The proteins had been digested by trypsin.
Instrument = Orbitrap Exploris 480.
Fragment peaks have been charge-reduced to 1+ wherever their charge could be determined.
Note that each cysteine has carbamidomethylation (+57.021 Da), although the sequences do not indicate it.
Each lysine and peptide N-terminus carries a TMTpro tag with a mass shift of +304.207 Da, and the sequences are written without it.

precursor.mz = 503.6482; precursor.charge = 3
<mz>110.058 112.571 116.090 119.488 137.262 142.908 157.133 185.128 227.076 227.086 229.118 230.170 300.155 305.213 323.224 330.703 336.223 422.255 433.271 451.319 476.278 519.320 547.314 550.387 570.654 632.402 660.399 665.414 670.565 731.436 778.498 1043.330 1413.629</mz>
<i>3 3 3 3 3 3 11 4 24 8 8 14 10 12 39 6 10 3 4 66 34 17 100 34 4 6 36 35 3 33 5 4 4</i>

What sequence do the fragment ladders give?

The precursor has m/z 503.6482 and charge 3+, which gives a neutral mass of 1507.923 Da.

y-ion series, C-terminus onward, starting at 19.018 (water plus a proton):
y1 451.319: +432.301 = K(+304.21)
y2 550.387: +99.068 = V
y3 665.414: +115.027 = D
y4 778.498: +113.084 = L/I
MH+ - last y ion: 730.43 = unidentified residues

b-ion ladder, read starting at the N-terminus, from a single proton (1.007):
b2 476.278: +475.271 = a gap that may be G + N, after taking off the terminal +304.21 (this step gives no order)
b3 547.314: +71.036 = A
b4 660.399: +113.085 = L/I
b5 731.436: +71.037 = A

Result: [475.271]ALALDVK, incomplete where a mass is shown. Mass does not tell L from I, so L stands for either.

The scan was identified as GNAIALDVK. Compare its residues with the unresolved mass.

475.271: (+304.21)-GN, 475.272 by calculation
Its calculated mass is 1507.922 Da, and the precursor gives 1507.923.

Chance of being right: 0.99
Assigned peaks: 547.314 b3, 451.319 y1, 660.399 b4, 665.414 y3, 476.278 b2, 550.387 y2, 731.436 b5, 519.320 a3, 305.213 cleaved tag, 157.133 internal AI-CO, 300.155 internal ALD, 229.118 internal LD, 632.402 a4, 778.498 y4, 185.128 internal AI